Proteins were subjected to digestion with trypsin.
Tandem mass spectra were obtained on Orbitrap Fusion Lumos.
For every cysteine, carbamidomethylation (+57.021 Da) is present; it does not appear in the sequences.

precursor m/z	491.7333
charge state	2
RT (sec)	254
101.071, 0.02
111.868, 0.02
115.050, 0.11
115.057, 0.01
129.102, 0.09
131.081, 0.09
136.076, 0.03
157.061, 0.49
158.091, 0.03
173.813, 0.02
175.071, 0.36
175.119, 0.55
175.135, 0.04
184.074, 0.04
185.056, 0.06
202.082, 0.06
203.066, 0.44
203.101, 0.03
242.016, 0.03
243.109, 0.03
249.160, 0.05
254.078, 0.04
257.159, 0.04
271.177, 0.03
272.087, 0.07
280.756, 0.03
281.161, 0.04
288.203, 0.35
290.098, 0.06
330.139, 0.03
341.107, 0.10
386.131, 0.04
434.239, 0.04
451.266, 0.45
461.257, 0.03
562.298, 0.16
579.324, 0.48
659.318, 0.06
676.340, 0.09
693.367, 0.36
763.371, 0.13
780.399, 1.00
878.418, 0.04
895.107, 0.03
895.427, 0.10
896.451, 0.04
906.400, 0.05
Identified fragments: 175.119 (y(1) +R) | 288.203 (y(2) +I) | 451.266 (y(3) +Y) | 579.324 (y(4) +Q) | 693.367 (y(5) +N) | 780.399 (y(6) +S) | 895.427 (y(7) +D) | 203.066 (b(2) +SD) | 290.098 (b(3) +S) | 158.091 (y(1)-NH3) | 271.177 (y(2)-NH3) | 434.239 (y(3)-NH3) | 562.298 (y(4)-NH3) | 676.340 (y(5)-NH3) | 763.371 (y(6)-NH3) | 185.056 (b(2)-H2O) | 272.087 (b(3)-H2O) | 386.131 (b(4)-H2O) | 175.071 (a(2)) | 202.082 (SN internal) | 243.109 (NQ internal) | 330.139 (SNQ internal) | 101.071 (imm Q) | 136.076 (imm Y)
What it could be: {"SDSNQYIR": "99%"}
Monoisotopic mass: 981.4516 Da
Precursor mass error: +0.5 ppm
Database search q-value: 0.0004
Measured neutral mass: 981.452 Da